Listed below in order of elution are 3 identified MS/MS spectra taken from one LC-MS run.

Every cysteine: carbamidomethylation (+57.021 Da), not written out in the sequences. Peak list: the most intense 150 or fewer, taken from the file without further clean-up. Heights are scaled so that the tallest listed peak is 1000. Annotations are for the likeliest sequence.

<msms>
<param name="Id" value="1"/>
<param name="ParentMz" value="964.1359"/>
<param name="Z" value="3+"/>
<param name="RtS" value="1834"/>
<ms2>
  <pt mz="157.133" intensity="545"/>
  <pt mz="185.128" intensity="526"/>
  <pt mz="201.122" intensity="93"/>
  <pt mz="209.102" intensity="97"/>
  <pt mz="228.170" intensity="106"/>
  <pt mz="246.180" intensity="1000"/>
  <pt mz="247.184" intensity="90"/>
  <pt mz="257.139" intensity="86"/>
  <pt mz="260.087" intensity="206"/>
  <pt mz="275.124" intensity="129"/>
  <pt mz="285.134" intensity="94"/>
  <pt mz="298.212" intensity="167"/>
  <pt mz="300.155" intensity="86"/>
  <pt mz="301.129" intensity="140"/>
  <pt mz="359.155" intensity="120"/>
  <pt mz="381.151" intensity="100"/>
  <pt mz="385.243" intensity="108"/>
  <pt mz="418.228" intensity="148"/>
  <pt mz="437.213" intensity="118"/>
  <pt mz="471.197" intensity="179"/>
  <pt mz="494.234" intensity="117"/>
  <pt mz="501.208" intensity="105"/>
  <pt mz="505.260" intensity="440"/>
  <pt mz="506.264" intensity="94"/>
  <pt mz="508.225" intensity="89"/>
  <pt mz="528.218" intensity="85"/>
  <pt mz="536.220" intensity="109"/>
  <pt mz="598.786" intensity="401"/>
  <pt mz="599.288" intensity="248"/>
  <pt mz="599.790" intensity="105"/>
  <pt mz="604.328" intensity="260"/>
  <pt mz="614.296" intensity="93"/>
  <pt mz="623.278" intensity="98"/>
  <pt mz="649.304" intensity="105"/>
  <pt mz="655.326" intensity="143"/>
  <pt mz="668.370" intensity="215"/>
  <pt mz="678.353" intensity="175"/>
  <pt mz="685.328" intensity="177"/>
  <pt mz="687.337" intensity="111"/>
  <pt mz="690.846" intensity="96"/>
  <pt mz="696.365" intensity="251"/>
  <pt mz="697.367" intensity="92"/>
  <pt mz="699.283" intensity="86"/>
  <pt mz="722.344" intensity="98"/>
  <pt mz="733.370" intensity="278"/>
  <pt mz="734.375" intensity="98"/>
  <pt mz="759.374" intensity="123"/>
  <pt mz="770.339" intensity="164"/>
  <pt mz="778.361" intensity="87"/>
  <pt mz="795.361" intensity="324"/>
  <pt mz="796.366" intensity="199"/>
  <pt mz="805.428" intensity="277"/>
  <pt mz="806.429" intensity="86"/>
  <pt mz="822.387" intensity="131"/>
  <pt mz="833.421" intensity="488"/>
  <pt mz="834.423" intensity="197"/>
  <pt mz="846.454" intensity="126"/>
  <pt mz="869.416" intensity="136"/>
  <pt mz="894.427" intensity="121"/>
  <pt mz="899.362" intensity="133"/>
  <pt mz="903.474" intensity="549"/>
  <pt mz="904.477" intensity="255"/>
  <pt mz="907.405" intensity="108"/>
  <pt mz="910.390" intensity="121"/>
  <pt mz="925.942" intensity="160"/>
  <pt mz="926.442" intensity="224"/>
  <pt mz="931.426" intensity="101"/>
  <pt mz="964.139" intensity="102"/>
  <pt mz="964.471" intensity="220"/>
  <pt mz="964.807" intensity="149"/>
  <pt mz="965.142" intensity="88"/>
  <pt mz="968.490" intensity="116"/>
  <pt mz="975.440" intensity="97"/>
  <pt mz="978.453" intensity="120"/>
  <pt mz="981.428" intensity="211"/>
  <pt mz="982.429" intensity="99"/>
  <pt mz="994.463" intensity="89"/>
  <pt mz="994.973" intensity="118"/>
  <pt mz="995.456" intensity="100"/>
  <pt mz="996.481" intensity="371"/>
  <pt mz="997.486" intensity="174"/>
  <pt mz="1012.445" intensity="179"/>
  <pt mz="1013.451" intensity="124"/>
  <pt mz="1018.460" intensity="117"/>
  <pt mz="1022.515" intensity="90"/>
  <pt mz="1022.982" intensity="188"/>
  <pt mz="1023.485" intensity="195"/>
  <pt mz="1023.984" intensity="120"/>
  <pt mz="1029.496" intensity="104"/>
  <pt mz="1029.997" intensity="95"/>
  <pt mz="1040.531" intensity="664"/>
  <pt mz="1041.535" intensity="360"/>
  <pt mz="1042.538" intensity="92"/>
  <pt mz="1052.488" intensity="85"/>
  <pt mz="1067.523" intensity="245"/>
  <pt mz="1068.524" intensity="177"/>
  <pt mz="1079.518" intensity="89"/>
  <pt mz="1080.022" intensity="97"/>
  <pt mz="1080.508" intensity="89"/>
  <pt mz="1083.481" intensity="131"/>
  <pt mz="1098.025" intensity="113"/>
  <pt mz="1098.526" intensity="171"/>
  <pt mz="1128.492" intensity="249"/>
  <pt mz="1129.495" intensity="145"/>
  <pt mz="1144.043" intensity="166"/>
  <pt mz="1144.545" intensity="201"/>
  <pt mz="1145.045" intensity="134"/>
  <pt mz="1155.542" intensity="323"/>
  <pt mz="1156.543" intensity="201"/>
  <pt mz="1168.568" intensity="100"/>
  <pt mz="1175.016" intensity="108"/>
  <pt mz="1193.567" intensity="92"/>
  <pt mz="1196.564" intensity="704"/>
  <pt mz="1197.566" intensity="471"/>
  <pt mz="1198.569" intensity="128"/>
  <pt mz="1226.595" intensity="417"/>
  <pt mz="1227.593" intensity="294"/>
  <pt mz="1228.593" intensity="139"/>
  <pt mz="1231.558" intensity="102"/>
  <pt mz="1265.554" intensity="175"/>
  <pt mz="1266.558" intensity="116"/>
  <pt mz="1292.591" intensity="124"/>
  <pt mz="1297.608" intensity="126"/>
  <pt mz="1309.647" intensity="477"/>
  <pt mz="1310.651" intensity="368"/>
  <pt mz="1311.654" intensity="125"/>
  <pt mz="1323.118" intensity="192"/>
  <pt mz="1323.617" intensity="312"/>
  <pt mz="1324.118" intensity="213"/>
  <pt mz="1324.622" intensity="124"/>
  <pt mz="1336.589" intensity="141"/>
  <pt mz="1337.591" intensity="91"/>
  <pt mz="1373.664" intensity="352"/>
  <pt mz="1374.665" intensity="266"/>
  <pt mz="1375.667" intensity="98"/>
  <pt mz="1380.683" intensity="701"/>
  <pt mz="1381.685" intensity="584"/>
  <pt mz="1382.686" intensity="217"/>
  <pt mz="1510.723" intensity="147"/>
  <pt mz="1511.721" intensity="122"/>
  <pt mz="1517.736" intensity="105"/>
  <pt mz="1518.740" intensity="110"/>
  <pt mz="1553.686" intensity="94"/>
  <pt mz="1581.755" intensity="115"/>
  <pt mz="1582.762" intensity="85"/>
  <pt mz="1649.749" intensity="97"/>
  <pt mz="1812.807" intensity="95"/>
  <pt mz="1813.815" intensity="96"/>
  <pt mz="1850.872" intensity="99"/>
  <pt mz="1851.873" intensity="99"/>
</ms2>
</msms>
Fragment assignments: 246.180 = y2 +VK, 418.228 = y4 +GD, 505.260 = y5 +S, 604.328 = y6 +V, 733.370 = y7 +E, 846.454 = y8 +I, 903.474 = y9 +G, 1040.531 = y10 +H, 1226.595 = y12 +AD, 1373.664 = y13 +F, 687.337 = y13 2+, 1510.723 = y14 +H, 1581.755 = y15 +A, 1029.496 = y19 2+, 1098.025 = y20 2+ +H, 185.128 = b2 +AL, 298.212 = b3 +L, 385.243 = b4 +S, 696.365 = b7 +SSH, 833.421 = b8 +H, 996.481 = b9 +Y, 1067.523 = b10 +A, 1196.564 = b11 +E, 598.786 = b11 2+, 1309.647 = b12 +I, 655.326 = b12 2+, 1380.683 = b13 +A, 690.846 = b13 2+, 1517.736 = b14 +H, 759.374 = b14 2+, 1850.872 = b17 +FAD, 925.942 = b17 2+, 994.463 = b18 2+ +H, 1022.982 = b19 2+ +G, 1079.518 = b20 2+ +I, 1144.043 = b21 2+ +E, 1193.567 = b22 2+ +V, 1323.118 = b25 2+ +SGD, 228.170 = y2-H2O, 1022.515 = y10-H2O, 678.353 = b7-H2O, 157.133 = a2, 668.370 = a7, 805.428 = a8, 968.490 = a9, 1168.568 = a11, 964.139 = prec 3+, 201.122 = int. LS, 209.102 = int. AH, 257.139 = int. HF-CO, 260.087 = int. SGD, 275.124 = int. HH, 285.134 = int. HF, 300.155 = int. GIE, 301.129 = int. HY, 359.155 = int. VSGD, 381.151 = int. ADHG, 437.213 = int. HGIE, 471.197 = int. HFAD, 501.208 = int. HYAE, 247.184 = y2 iso1, 506.264 = y5 iso1, 599.288 = b11 2+ iso1, 599.790 = b11 2+ iso2, 697.367 = b7 iso1, 734.375 = y7 iso1, 806.429 = a8 iso1, 834.423 = b8 iso1, 904.477 = y9 iso1, 926.442 = b17 2+ iso1, 964.471 = prec 3+ iso1, 964.807 = prec 3+ iso2, 965.142 = prec 3+ iso3, 994.973 = b18 2+ iso1, 997.486 = b9 iso1, 1023.485 = b19 2+ iso1, 1023.984 = b19 2+ iso2, 1029.997 = y19 2+ iso1, 1041.535 = y10 iso1, 1042.538 = y10 iso2, 1068.524 = b10 iso1, 1080.022 = b20 2+ iso1, 1098.526 = y20 2+ iso1, 1144.545 = b21 2+ iso1, 1145.045 = b21 2+ iso2, 1197.566 = b11 iso1, 1198.569 = b11 iso2, 1227.593 = y12 iso1, 1228.593 = y12 iso2, 1310.651 = b12 iso1, 1311.654 = b12 iso2, 1323.617 = b25 2+ iso1, 1324.118 = b25 2+ iso2, 1324.622 = b25 2+ iso3, 1374.665 = y13 iso1, 1375.667 = y13 iso2, 1381.685 = b13 iso1, 1382.686 = b13 iso2, 1511.721 = y14 iso1, 1518.740 = b14 iso1, 1582.762 = y15 iso1, 1851.873 = b17 iso1
Proposed peptide: ALLSSSHHYAEIAHFADHGIEVSGDVK
Conf.: 0.99
Precursor error: -6.5 ppm; Intensity explained: 77%; Bonds covered: 20 of 26

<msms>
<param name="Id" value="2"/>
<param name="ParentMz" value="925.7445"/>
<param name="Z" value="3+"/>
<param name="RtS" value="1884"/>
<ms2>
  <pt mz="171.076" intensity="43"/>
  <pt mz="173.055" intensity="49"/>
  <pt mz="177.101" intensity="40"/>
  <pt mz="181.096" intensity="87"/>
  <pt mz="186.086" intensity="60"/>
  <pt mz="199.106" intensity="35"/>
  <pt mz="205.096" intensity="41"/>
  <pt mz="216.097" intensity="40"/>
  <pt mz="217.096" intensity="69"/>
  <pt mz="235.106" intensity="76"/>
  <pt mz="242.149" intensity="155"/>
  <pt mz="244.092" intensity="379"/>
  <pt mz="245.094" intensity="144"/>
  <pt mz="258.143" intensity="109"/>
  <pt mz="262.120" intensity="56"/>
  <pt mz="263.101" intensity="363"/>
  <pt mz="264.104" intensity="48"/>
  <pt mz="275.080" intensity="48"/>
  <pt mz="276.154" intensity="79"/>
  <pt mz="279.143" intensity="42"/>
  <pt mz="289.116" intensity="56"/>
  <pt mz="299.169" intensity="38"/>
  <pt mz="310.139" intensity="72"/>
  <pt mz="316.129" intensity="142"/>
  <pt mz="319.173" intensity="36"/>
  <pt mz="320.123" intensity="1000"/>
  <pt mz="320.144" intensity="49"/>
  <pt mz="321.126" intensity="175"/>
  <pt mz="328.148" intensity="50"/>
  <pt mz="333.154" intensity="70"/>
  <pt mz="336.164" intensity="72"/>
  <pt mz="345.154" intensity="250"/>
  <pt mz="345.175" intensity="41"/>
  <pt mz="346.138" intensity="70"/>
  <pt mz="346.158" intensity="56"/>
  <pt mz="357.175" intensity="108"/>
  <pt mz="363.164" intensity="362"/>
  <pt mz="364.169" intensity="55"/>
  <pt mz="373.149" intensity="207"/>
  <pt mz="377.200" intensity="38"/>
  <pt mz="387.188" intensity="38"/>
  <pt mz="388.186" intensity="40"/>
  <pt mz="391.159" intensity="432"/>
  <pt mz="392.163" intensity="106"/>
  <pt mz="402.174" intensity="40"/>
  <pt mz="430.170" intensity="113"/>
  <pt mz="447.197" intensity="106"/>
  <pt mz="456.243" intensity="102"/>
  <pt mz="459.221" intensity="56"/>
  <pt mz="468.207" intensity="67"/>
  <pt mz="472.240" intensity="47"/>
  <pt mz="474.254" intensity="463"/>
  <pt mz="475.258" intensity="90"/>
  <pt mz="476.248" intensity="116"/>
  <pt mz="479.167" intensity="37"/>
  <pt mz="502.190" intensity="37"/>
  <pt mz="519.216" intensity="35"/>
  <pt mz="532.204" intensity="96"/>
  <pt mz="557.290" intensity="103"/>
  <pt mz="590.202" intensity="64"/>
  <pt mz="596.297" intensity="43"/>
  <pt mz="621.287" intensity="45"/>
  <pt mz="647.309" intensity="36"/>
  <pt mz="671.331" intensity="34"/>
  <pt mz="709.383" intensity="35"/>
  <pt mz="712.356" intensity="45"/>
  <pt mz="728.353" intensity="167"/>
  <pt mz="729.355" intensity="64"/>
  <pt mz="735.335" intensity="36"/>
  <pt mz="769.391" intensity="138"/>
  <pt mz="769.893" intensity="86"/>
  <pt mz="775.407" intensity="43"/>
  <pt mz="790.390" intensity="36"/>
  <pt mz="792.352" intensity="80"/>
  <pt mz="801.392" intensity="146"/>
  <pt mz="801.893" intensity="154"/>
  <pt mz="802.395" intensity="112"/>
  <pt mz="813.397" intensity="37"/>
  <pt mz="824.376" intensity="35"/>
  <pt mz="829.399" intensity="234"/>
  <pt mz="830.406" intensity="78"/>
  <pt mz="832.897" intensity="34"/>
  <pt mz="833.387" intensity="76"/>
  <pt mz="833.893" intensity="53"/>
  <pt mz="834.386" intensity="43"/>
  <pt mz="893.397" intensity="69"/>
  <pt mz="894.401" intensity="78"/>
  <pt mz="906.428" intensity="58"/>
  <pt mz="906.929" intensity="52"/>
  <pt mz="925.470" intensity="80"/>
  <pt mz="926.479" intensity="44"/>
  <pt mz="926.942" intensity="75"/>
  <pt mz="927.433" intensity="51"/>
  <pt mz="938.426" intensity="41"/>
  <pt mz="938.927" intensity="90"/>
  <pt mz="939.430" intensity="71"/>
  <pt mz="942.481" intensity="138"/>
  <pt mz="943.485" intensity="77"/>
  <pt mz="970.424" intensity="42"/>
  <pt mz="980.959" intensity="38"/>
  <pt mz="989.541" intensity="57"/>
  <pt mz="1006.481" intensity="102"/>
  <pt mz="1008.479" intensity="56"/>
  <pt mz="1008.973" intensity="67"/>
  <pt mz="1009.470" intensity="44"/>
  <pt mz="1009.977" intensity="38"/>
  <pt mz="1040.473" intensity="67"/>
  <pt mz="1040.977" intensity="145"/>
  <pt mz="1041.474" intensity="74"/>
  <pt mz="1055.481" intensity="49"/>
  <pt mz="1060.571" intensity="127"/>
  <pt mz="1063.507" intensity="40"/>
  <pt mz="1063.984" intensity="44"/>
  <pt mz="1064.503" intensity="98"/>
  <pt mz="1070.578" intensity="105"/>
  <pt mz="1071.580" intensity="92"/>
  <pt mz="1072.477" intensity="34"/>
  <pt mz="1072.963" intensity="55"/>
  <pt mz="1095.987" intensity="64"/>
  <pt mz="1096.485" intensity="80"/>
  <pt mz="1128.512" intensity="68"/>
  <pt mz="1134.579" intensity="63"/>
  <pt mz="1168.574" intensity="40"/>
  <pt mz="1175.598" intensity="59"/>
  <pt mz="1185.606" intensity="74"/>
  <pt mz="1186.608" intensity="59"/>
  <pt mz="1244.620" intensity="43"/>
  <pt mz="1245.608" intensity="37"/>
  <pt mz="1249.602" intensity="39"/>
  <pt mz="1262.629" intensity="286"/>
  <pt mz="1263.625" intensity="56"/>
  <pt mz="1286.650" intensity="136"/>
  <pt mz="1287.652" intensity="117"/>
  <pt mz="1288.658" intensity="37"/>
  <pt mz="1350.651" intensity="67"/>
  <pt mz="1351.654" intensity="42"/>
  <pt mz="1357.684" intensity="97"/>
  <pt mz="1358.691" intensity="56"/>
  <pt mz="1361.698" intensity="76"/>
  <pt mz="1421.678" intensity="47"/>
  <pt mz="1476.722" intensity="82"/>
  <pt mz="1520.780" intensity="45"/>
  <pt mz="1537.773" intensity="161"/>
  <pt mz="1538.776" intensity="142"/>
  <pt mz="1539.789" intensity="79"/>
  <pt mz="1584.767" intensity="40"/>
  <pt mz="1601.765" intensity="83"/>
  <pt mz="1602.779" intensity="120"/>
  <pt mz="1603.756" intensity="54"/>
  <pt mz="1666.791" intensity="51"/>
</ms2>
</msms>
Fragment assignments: 276.154 = y2 +EK, 377.200 = y3 +T, 474.254 = y4 +P, 621.287 = y5 +M(+15.99), 735.335 = y6 +N, 792.352 = y7 +G, 893.397 = y8 +T, 447.197 = y8 2+, 1006.481 = y9 +L, 1134.579 = y10 +K, 1249.602 = y11 +D, 1350.651 = y12 +T, 1421.678 = y13 +A, 833.387 = y15 2+ +PM(+15.99), 970.424 = y18 2+ +GGC, 1072.477 = y20 2+ +GF, 263.101 = b2 +FD, 320.123 = b3 +G, 391.159 = b4 +A, 258.143 = y2-H2O, 456.243 = y4-H2O, 557.290 = y5-CH4SO, 671.331 = y6-CH4SO, 728.353 = y7-CH4SO, 829.399 = y8-CH4SO, 942.481 = y9-CH4SO, 1070.578 = y10-CH4SO, 1185.606 = y11-CH4SO, 1286.650 = y12-CH4SO, 1357.684 = y13-CH4SO, 1601.765 = y15-CH4SO, 801.392 = y15-CH4SO 2+, 824.376 = y15-H2O 2+, 938.426 = y18-CH4SO 2+, 1040.473 = y20-CH4SO 2+, 373.149 = b4-H2O, 235.106 = a2, 363.164 = a4, 242.149 = int. GAI, 244.092 = int. DGA, 275.080 = int. GGC, 299.169 = int. IQG, 310.139 = int. PTE-H2O, 316.129 = int. PM(+15.99)A, 328.148 = int. PTE, 333.154 = int. QGF, 345.175 = int. TDK, 357.175 = int. DGAI, 532.204 = int. PM(+15.99)ATD, 245.094 = int. DGA iso1, 264.104 = b2 iso1, 321.126 = b3 iso1, 364.169 = a4 iso1, 392.163 = b4 iso1, 475.258 = y4 iso1, 729.355 = y7-CH4SO iso1, 801.893 = y15-CH4SO 2+ iso1, 802.395 = y15-CH4SO 2+ iso2, 830.406 = y8-CH4SO iso1, 833.893 = y15 2+ iso1, 894.401 = y8 iso1, 938.927 = y18-CH4SO 2+ iso1, 939.430 = y18-CH4SO 2+ iso2, 943.485 = y9-CH4SO iso1, 1040.977 = y20-CH4SO 2+ iso1, 1041.474 = y20-CH4SO 2+ iso2, 1071.580 = y10-CH4SO iso1, 1186.608 = y11-CH4SO iso1, 1287.652 = y12-CH4SO iso1, 1288.658 = y12-CH4SO iso2, 1351.654 = y12 iso1, 1358.691 = y13-CH4SO iso1, 1602.779 = y15-CH4SO iso1
Proposed peptide: FDGAIQGFGGCPM(+15.99)ATDKLTGNM(+15.99)PTEK
Conf.: 0.99
Precursor error: -8.4 ppm; Intensity explained: 64%; Bonds covered: 18 of 25

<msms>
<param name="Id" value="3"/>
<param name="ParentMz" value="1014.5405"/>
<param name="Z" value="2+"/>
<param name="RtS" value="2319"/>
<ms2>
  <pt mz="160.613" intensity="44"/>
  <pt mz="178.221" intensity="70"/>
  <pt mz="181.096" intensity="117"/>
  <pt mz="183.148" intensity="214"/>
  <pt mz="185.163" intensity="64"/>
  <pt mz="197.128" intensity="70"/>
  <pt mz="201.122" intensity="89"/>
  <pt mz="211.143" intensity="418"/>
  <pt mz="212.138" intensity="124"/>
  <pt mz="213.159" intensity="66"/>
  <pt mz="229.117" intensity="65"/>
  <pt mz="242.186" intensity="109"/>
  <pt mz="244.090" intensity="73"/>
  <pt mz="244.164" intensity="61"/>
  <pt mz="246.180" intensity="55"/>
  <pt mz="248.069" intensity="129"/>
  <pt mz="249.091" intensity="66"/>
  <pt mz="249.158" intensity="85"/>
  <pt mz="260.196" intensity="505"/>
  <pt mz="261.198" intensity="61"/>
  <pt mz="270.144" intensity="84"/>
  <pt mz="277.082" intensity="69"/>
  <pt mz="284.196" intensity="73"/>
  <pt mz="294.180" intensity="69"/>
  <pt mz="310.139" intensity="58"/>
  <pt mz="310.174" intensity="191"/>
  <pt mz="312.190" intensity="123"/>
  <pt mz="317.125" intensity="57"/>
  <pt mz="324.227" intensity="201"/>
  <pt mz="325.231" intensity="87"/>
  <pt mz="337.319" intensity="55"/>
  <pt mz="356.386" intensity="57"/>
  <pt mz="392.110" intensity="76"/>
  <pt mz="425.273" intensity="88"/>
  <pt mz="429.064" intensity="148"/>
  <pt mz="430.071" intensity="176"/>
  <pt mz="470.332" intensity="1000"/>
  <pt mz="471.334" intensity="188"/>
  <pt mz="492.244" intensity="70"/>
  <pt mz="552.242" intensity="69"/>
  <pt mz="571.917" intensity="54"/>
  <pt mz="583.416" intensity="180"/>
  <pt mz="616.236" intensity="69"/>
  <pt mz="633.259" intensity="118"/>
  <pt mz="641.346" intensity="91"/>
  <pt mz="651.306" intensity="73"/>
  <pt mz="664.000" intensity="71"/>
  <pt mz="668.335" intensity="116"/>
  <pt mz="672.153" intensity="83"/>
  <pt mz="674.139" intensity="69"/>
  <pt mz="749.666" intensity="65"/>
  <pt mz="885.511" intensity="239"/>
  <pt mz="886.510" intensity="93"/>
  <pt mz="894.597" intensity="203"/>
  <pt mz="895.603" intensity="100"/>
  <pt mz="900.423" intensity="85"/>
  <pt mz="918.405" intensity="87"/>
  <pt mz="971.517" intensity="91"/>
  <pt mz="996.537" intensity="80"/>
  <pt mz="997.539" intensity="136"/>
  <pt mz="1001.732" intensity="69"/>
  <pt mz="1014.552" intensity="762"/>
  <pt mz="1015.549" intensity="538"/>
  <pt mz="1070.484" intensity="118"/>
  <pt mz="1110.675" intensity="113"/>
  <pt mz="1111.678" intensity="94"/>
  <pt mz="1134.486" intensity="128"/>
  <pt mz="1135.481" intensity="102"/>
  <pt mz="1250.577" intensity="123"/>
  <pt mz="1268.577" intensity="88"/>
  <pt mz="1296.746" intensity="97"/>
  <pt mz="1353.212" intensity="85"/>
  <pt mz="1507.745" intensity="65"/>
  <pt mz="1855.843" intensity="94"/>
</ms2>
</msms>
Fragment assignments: 260.196 = y2 +LK, 470.332 = y4 +PI, 583.416 = y5 +L, 894.597 = y8 +PTI, 1110.675 = y10 +SE, 1296.746 = y11 +W, 633.259 = b5, 918.405 = b7 +VW, 1134.486 = b9 +SE, 242.186 = y2-H2O, 212.138 = b2-CH4SO, 616.236 = b5-NH3, 668.335 = b6-CH4SO, 1070.484 = b9-CH4SO, 1268.577 = b11-CH4SO, 294.180 = int. PTI-H2O, 312.190 = int. PTI, 324.227 = int. ILP, 425.273 = int. PTIL, 261.198 = y2 iso1, 325.231 = int. ILP iso1, 471.334 = y4 iso1, 895.603 = y8 iso1, 1111.678 = y10 iso1, 1135.481 = b9 iso1
Proposed peptide: KM(+15.99)ENNVWSEPTILPILK
Conf.: 0.90
Precursor error: -4.8 ppm; Intensity explained: 42%; Bonds covered: 7 of 16

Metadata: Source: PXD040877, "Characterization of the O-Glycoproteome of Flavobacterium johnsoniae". Sample organism: Flavobacterium johnsoniae UW101. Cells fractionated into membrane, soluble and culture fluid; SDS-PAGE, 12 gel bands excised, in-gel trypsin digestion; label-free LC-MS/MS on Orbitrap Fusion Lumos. Sample details: strain: UW101; material: soluble fraction; extract: SDS-PAGE gel bands, trypsin digest. Digest: trypsin. Data were collected on Orbitrap Fusion Lumos.